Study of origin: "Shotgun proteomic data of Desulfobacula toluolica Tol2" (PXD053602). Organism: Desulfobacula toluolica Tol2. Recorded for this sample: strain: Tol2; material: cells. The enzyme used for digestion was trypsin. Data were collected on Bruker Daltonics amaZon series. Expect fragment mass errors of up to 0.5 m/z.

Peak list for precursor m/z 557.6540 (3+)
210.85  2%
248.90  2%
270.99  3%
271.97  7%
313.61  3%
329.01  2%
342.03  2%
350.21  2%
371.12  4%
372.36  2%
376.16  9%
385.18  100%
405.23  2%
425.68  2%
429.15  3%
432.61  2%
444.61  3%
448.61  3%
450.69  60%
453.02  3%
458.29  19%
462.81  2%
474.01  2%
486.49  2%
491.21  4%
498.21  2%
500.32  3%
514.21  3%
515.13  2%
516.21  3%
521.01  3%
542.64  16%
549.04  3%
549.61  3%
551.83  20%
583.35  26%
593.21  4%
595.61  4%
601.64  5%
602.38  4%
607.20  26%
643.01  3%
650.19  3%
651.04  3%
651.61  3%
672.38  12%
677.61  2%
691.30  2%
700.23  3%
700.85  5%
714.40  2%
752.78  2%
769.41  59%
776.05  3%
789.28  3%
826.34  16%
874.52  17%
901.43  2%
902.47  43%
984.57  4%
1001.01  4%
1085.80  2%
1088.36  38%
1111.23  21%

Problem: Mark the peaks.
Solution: y3 (371.12) | y7-H2O++ (376.16) | y7++ (385.18) | y8++ (450.69) | y4 (458.29) | b9++ (500.32) | y9++ (516.21) | p-H2O+++ (551.83) | b5 (583.35) | b11++ (607.20) | y6 (672.38) | y7 (769.41) | b8 (902.47) | y10 (1088.36)

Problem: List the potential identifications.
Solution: VKEIIGMMPITSVPR
Confidence in the match: high

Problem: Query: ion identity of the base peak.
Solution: Peak at m/z 385.18, assigned y7++: the last 7 residues (PITSVPR), charge 2+.

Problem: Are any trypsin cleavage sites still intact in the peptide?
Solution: 1: after K2.